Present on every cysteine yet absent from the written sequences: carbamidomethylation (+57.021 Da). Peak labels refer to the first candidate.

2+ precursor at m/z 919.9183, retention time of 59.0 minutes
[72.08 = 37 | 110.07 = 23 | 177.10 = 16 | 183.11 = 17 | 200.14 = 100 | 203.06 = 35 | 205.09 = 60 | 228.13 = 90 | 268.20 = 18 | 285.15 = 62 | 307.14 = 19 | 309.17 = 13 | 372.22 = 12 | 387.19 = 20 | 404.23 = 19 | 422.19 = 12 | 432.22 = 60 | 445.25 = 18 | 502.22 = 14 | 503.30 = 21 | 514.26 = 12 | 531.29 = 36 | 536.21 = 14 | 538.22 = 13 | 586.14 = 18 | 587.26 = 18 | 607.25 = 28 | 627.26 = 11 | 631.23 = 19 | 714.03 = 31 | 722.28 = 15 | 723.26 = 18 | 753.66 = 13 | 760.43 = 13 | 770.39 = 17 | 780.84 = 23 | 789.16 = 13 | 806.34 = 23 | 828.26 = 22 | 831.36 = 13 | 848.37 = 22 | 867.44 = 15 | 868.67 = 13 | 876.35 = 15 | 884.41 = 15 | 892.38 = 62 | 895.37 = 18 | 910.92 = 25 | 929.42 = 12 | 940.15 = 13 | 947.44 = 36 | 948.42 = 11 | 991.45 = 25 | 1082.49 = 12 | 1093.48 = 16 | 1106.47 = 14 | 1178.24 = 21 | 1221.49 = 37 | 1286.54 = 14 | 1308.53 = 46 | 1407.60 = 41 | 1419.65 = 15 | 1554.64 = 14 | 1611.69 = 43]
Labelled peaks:
* 307.14 = y2 +CK
* 536.21 = y4 +DN
* 607.25 = y5 +A
* 722.28 = y6 +D
* 892.38 = y8 +GL
* 991.45 = y9 +V
* 1106.47 = y10 +D
* 1221.49 = y11 +D
* 1308.53 = y12 +S
* 1407.60 = y13 +V
* 1554.64 = y14 +F
* 1611.69 = y15 +G
* 806.34 = y15^2
* 228.13 = b2 +NI
* 285.15 = b3 +G
* 432.22 = b4 +F
* 531.29 = b5 +V
* 848.37 = b8 +SDD
* 947.44 = b9 +V
* 514.26 = b5-17
* 831.36 = b8-17
* 929.42 = b9-18
* 200.14 = a2
* 404.23 = a4
* 503.30 = a5
* 910.92 = p-18^2
* 205.09 = GF internal
* 72.08 = imm. V
Best candidate: NIGFVSDDVGLDADNCK
Probability correct: 99%
Other possibilities: -
Molecular formula: C76H119N21O30S; Precursor mass error: +3.7 ppm; Backbone bonds with an ion: 12 of 16; Measured neutral mass: 1837.822 Da; Residues the ladder does not order: N1-I2, G10-L11, D14-N15, C16-K17

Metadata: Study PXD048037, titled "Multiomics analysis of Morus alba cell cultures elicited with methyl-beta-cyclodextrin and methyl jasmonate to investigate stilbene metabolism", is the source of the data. Species of origin: Morus alba. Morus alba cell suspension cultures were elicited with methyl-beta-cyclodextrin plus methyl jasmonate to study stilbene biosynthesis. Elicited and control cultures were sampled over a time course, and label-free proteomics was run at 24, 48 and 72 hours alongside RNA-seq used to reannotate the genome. Conditions of this sample: material: suspension culture cells; extract: total protein, phenol extraction, tryptic digest; time: 24 h. Digestion was done with trypsin. Instrument: 6550 iFunnel Q-TOF LC/MS, CID.